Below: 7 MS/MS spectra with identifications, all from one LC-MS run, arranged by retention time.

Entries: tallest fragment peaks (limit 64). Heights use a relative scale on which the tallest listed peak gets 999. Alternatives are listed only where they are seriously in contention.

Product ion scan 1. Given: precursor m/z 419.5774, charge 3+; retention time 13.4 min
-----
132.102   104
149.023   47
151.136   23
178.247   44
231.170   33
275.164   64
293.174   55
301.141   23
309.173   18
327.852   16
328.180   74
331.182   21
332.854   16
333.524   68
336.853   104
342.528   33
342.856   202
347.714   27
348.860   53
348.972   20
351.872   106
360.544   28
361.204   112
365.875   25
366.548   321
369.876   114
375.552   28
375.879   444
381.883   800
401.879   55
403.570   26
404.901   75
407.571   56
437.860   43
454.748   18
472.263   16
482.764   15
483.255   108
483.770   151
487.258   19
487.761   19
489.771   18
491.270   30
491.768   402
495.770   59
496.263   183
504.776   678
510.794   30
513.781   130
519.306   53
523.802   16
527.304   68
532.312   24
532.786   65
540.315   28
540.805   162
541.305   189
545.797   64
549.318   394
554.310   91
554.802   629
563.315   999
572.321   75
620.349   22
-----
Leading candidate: APRRGRGSSTVL
Est. probability: 0.90
Modifications: none; Formula: C51H93N21O16; Calculated monoisotopic mass: 1255.7109 Da; Mass error: -0.4 ppm; Order taken from the database: A1-R6, G7-T10
Peak assignments:
-----
132.102   104 [y1]
149.023   47 [none]
151.136   23 [none]
178.247   44 [none]
231.170   33 [y2]
275.164   64 [none]
293.174   55 [none]
301.141   23 [none]
309.173   18 [none]
327.852   16 [none]
328.180   74 [none]
331.182   21 [none]
332.854   16 [none]
333.524   68 [none]
336.853   104 [none]
342.528   33 [none]
342.856   202 [none]
347.714   27 [b6^2+]
348.860   53 [none]
348.972   20 [none]
351.872   106 [none]
360.544   28 [none]
361.204   112 [none]
365.875   25 [none]
366.548   321 [none]
369.876   114 [none]
375.552   28 [none]
375.879   444 [none]
381.883   800 [none]
401.879   55 [none]
403.570   26 [none]
404.901   75 [none]
407.571   56 [none]
437.860   43 [none]
454.748   18 [b9-17^2+]
472.263   16 [none]
482.764   15 [none]
483.255   108 [none]
483.770   151 [none]
487.258   19 [none]
487.761   19 [none]
489.771   18 [none]
491.270   30 [none]
491.768   402 [none]
495.770   59 [none]
496.263   183 [none]
504.776   678 [b10-18^2+]
510.794   30 [none]
513.781   130 [b10^2+]
519.306   53 [none]
523.802   16 [none]
527.304   68 [none]
532.312   24 [none]
532.786   65 [none]
540.315   28 [none]
540.805   162 [none]
541.305   189 [none]
545.797   64 [none]
549.318   394 [none]
554.310   91 [b11-18^2+]
554.802   629 [b11-17^2+]
563.315   999 [b11^2+]
572.321   75 [none]
620.349   22 [none]
-----

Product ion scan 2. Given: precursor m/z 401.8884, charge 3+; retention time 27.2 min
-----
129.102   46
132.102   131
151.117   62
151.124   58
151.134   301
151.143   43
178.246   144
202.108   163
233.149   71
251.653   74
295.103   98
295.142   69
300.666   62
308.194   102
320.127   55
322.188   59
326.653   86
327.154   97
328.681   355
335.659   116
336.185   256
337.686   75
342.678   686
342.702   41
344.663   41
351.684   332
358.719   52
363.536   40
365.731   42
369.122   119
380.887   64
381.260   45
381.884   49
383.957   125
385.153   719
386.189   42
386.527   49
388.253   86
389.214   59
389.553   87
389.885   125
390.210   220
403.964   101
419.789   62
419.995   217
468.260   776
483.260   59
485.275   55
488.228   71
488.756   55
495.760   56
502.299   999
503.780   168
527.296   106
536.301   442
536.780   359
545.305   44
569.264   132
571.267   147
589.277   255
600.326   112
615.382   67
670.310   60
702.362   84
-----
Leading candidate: RMAETLNQKL
Est. probability: 0.99
Modifications: none; Formula: C50H90N16O16S; Calculated monoisotopic mass: 1202.6441 Da; Mass error: -0.6 ppm; Order taken from the database: R1-E4, Q8-K9
Peak assignments:
-----
129.102   46 [none]
132.102   131 [y1]
151.117   62 [none]
151.124   58 [none]
151.134   301 [none]
151.143   43 [none]
178.246   144 [none]
202.108   163 [none]
233.149   71 [none]
251.653   74 [y4^2+]
295.103   98 [none]
295.142   69 [b5^2+]
300.666   62 [none]
308.194   102 [y5^2+]
320.127   55 [none]
322.188   59 [none]
326.653   86 [none]
327.154   97 [none]
328.681   355 [none]
335.659   116 [none]
336.185   256 [none]
337.686   75 [none]
342.678   686 [b6-18^2+]
342.702   41 [none]
344.663   41 [none]
351.684   332 [b6^2+]
358.719   52 [y6^2+]
363.536   40 [none]
365.731   42 [none]
369.122   119 [none]
380.887   64 [none]
381.260   45 [none]
381.884   49 [none]
383.957   125 [none]
385.153   719 [none]
386.189   42 [none]
386.527   49 [none]
388.253   86 [y3]
389.214   59 [none]
389.553   87 [none]
389.885   125 [none]
390.210   220 [none]
403.964   101 [none]
419.789   62 [none]
419.995   217 [none]
468.260   776 [none]
483.260   59 [none]
485.275   55 [y4-17]
488.228   71 [b4]
488.756   55 [none]
495.760   56 [none]
502.299   999 [y4]
503.780   168 [none]
527.296   106 [none]
536.301   442 [none]
536.780   359 [b9^2+]
545.305   44 [none]
569.264   132 [none]
571.267   147 [b5-18]
589.277   255 [b5]
600.326   112 [none]
615.382   67 [y5]
670.310   60 [none]
702.362   84 [b6]
-----

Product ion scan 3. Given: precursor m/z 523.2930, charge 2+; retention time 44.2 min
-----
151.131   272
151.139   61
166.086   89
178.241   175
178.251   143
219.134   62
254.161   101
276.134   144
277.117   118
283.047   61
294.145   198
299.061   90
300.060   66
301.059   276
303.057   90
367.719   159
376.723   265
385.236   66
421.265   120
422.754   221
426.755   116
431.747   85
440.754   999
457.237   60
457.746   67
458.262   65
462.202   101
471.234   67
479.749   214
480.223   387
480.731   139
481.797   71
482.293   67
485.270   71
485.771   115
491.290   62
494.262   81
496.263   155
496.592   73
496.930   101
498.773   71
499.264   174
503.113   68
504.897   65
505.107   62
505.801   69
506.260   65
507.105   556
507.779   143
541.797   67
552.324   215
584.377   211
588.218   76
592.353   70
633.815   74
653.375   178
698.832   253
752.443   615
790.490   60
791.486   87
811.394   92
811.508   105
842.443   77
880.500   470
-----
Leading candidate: RPQGITVQF
Est. probability: 0.99
Modifications: none; Formula: C47H76N14O13; Calculated monoisotopic mass: 1044.5716 Da; Mass error: -0.2 ppm; Order taken from the database: R1-P2, Q3-I5
Peak assignments:
-----
151.131   272 [none]
151.139   61 [none]
166.086   89 [y1]
178.241   175 [none]
178.251   143 [none]
219.134   62 [none]
254.161   101 [b2]
276.134   144 [y2-18]
277.117   118 [y2-17]
283.047   61 [none]
294.145   198 [y2]
299.061   90 [none]
300.060   66 [none]
301.059   276 [none]
303.057   90 [none]
367.719   159 [b7-18^2+]
376.723   265 [b7^2+]
385.236   66 [none]
421.265   120 [none]
422.754   221 [none]
426.755   116 [none]
431.747   85 [b8-18^2+]
440.754   999 [b8^2+]
457.237   60 [none]
457.746   67 [none]
458.262   65 [none]
462.202   101 [none]
471.234   67 [none]
479.749   214 [none]
480.223   387 [none]
480.731   139 [none]
481.797   71 [none]
482.293   67 [none]
485.270   71 [none]
485.771   115 [none]
491.290   62 [none]
494.262   81 [y4]
496.263   155 [none]
496.592   73 [none]
496.930   101 [none]
498.773   71 [none]
499.264   174 [none]
503.113   68 [none]
504.897   65 [none]
505.107   62 [none]
505.801   69 [none]
506.260   65 [none]
507.105   556 [none]
507.779   143 [none]
541.797   67 [none]
552.324   215 [b5]
584.377   211 [none]
588.218   76 [none]
592.353   70 [none]
633.815   74 [none]
653.375   178 [b6]
698.832   253 [none]
752.443   615 [b7]
790.490   60 [none]
791.486   87 [none]
811.394   92 [none]
811.508   105 [none]
842.443   77 [none]
880.500   470 [b8]
-----

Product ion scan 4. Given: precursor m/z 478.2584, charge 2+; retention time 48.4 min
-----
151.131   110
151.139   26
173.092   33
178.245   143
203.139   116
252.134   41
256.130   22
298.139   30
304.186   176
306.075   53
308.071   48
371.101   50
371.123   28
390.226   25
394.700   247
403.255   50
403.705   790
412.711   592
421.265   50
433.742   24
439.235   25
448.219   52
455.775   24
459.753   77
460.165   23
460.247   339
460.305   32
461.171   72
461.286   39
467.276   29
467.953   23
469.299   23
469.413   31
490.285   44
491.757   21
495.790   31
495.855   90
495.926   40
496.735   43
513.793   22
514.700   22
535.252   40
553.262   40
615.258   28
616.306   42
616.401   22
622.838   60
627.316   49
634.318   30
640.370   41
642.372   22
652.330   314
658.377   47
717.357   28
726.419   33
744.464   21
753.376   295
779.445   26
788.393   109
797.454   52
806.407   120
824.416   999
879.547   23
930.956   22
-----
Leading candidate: EPAPASVTAL
Est. probability: 0.99
Modifications: none; Formula: C42H70N10O15; Calculated monoisotopic mass: 954.5022 Da; Mass error: +0.0 ppm; Order taken from the database: E1-A3, P4-A5
Peak assignments:
-----
151.131   110 [none]
151.139   26 [none]
173.092   33 [none]
178.245   143 [none]
203.139   116 [y2]
252.134   41 [none]
256.130   22 [internal-PAS]
298.139   30 [b3]
304.186   176 [y3]
306.075   53 [none]
308.071   48 [none]
371.101   50 [none]
371.123   28 [none]
390.226   25 [none]
394.700   247 [none]
403.255   50 [y4]
403.705   790 [none]
412.711   592 [none]
421.265   50 [none]
433.742   24 [none]
439.235   25 [none]
448.219   52 [b5-18]
455.775   24 [none]
459.753   77 [none]
460.165   23 [none]
460.247   339 [none]
460.305   32 [none]
461.171   72 [none]
461.286   39 [none]
467.276   29 [none]
467.953   23 [none]
469.299   23 [none]
469.413   31 [none]
490.285   44 [y5]
491.757   21 [none]
495.790   31 [none]
495.855   90 [none]
495.926   40 [none]
496.735   43 [none]
513.793   22 [none]
514.700   22 [none]
535.252   40 [b6-18]
553.262   40 [b6]
615.258   28 [none]
616.306   42 [none]
616.401   22 [none]
622.838   60 [none]
627.316   49 [none]
634.318   30 [b7-18]
640.370   41 [y7-18]
642.372   22 [none]
652.330   314 [b7]
658.377   47 [y7]
717.357   28 [none]
726.419   33 [none]
744.464   21 [none]
753.376   295 [b8]
779.445   26 [none]
788.393   109 [none]
797.454   52 [none]
806.407   120 [b9-18]
824.416   999 [b9]
879.547   23 [none]
930.956   22 [none]
-----

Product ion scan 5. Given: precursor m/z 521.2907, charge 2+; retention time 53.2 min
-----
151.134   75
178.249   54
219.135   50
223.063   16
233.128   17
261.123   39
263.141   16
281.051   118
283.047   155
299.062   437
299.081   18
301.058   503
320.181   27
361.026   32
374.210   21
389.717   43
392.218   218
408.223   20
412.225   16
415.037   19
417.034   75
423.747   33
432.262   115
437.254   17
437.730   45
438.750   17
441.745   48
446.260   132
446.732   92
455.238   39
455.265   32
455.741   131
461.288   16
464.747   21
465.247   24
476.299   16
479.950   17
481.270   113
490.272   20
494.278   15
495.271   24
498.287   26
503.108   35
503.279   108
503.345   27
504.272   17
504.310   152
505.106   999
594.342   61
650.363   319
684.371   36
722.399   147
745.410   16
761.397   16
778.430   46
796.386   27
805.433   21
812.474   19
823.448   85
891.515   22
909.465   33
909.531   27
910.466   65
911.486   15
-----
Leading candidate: FPIHVQTSL
Est. probability: 0.90
Modifications: none; Formula: C49H76N12O13; Calculated monoisotopic mass: 1040.5655 Da; Mass error: +1.3 ppm; Order taken from the database: F1-I3
Peak assignments:
-----
151.134   75 [none]
178.249   54 [none]
219.135   50 [y2]
223.063   16 [none]
233.128   17 [none]
261.123   39 [none]
263.141   16 [none]
281.051   118 [none]
283.047   155 [none]
299.062   437 [none]
299.081   18 [none]
301.058   503 [none]
320.181   27 [y3]
361.026   32 [none]
374.210   21 [none]
389.717   43 [none]
392.218   218 [none]
408.223   20 [none]
412.225   16 [b7^2+]
415.037   19 [none]
417.034   75 [none]
423.747   33 [none]
432.262   115 [none]
437.254   17 [none]
437.730   45 [none]
438.750   17 [y8-18^2+]
441.745   48 [none]
446.260   132 [none]
446.732   92 [b8-18^2+]
455.238   39 [none]
455.265   32 [none]
455.741   131 [b8^2+]
461.288   16 [none]
464.747   21 [none]
465.247   24 [none]
476.299   16 [none]
479.950   17 [none]
481.270   113 [none]
490.272   20 [none]
494.278   15 [none]
495.271   24 [b4]
498.287   26 [none]
503.108   35 [none]
503.279   108 [none]
503.345   27 [none]
504.272   17 [none]
504.310   152 [none]
505.106   999 [none]
594.342   61 [b5]
650.363   319 [none]
684.371   36 [y6]
722.399   147 [b6]
745.410   16 [none]
761.397   16 [none]
778.430   46 [none]
796.386   27 [none]
805.433   21 [b7-18]
812.474   19 [none]
823.448   85 [b7]
891.515   22 [none]
909.465   33 [none]
909.531   27 [none]
910.466   65 [b8]
911.486   15 [none]
-----

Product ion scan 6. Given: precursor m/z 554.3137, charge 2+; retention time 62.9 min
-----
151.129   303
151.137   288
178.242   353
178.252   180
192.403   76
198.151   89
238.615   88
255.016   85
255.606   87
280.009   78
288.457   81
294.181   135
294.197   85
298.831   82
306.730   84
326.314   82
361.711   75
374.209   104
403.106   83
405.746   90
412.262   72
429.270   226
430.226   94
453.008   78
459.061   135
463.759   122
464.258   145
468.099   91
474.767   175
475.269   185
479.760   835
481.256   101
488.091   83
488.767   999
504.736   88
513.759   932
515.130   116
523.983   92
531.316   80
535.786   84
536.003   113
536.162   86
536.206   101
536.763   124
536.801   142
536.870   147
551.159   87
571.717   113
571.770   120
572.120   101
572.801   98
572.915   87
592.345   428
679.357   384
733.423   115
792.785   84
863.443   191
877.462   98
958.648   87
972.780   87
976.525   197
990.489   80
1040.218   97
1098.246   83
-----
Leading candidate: VPHFPTPSIL
Est. probability: 0.90
Modifications: none; Formula: C54H82N12O13; Calculated monoisotopic mass: 1106.6124 Da; Mass error: +0.4 ppm; Order taken from the database: V1-F4, P5-T6, P7-S8
Peak assignments:
-----
151.129   303 [none]
151.137   288 [none]
178.242   353 [none]
178.252   180 [none]
192.403   76 [none]
198.151   89 [none]
238.615   88 [none]
255.016   85 [none]
255.606   87 [none]
280.009   78 [none]
288.457   81 [none]
294.181   135 [none]
294.197   85 [none]
298.831   82 [none]
306.730   84 [none]
326.314   82 [none]
361.711   75 [none]
374.209   104 [none]
403.106   83 [none]
405.746   90 [none]
412.262   72 [none]
429.270   226 [y4]
430.226   94 [none]
453.008   78 [none]
459.061   135 [none]
463.759   122 [none]
464.258   145 [none]
468.099   91 [none]
474.767   175 [none]
475.269   185 [none]
479.760   835 [b9-18^2+]
481.256   101 [b4]
488.091   83 [none]
488.767   999 [b9^2+]
504.736   88 [none]
513.759   932 [none]
515.130   116 [none]
523.983   92 [none]
531.316   80 [none]
535.786   84 [none]
536.003   113 [none]
536.162   86 [none]
536.206   101 [none]
536.763   124 [none]
536.801   142 [none]
536.870   147 [none]
551.159   87 [none]
571.717   113 [none]
571.770   120 [none]
572.120   101 [none]
572.801   98 [none]
572.915   87 [none]
592.345   428 [none]
679.357   384 [b6]
733.423   115 [none]
792.785   84 [none]
863.443   191 [b8]
877.462   98 [none]
958.648   87 [none]
972.780   87 [none]
976.525   197 [b9]
990.489   80 [none]
1040.218   97 [none]
1098.246   83 [none]
-----

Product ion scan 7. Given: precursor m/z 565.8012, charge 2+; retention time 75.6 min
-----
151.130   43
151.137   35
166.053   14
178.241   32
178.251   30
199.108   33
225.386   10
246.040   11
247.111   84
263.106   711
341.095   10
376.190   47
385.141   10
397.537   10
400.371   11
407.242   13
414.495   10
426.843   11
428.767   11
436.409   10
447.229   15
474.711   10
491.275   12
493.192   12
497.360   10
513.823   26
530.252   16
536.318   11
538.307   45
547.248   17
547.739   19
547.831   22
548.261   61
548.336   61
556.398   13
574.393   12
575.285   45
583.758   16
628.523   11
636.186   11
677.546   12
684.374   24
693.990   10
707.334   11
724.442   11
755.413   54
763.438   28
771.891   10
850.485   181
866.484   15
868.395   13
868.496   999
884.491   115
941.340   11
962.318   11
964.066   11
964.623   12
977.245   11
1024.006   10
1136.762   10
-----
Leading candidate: TPLLMQALPM(ox)
Est. probability: 0.99
Modifications: oxidation on M10; Formula: C50H87N11O14S2; Calculated monoisotopic mass: 1129.5875 Da; Mass error: +0.3 ppm; Order taken from the database: T1-P2, L3-M5
Peak assignments:
-----
151.130   43 [none]
151.137   35 [none]
166.053   14 [y1]
178.241   32 [none]
178.251   30 [none]
199.108   33 [b2]
225.386   10 [none]
246.040   11 [none]
247.111   84 [none]
263.106   711 [y2]
341.095   10 [none]
376.190   47 [y3]
385.141   10 [none]
397.537   10 [none]
400.371   11 [none]
407.242   13 [none]
414.495   10 [none]
426.843   11 [none]
428.767   11 [none]
436.409   10 [none]
447.229   15 [y4]
474.711   10 [none]
491.275   12 [none]
493.192   12 [none]
497.360   10 [none]
513.823   26 [none]
530.252   16 [none]
536.318   11 [none]
538.307   45 [b5-18]
547.248   17 [none]
547.739   19 [none]
547.831   22 [none]
548.261   61 [none]
548.336   61 [none]
556.398   13 [none]
574.393   12 [none]
575.285   45 [y5]
583.758   16 [none]
628.523   11 [none]
636.186   11 [none]
677.546   12 [none]
684.374   24 [b6]
693.990   10 [none]
707.334   11 [none]
724.442   11 [none]
755.413   54 [b7]
763.438   28 [none]
771.891   10 [none]
850.485   181 [b8-18]
866.484   15 [none]
868.395   13 [none]
868.496   999 [b8]
884.491   115 [none]
941.340   11 [none]
962.318   11 [none]
964.066   11 [none]
964.623   12 [none]
977.245   11 [none]
1024.006   10 [none]
1136.762   10 [none]
-----

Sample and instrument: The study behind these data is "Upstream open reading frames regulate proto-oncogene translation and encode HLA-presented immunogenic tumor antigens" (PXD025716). Sample origin: Homo sapiens. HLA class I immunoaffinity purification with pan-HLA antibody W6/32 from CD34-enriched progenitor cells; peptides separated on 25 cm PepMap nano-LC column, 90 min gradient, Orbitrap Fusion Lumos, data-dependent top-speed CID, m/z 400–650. Recorded for this sample: material: CD34-enriched hematopoietic progenitor cells from mobilized blood; clinical group: benign (no hematological malignancy); extract: HLA class I peptides (W6/32 immunoaffinity); method: nano-LC-MS/MS, Orbitrap Fusion Lumos, CID, positive. Measurement was carried out with no protease digestion. Ions fragmented via CID.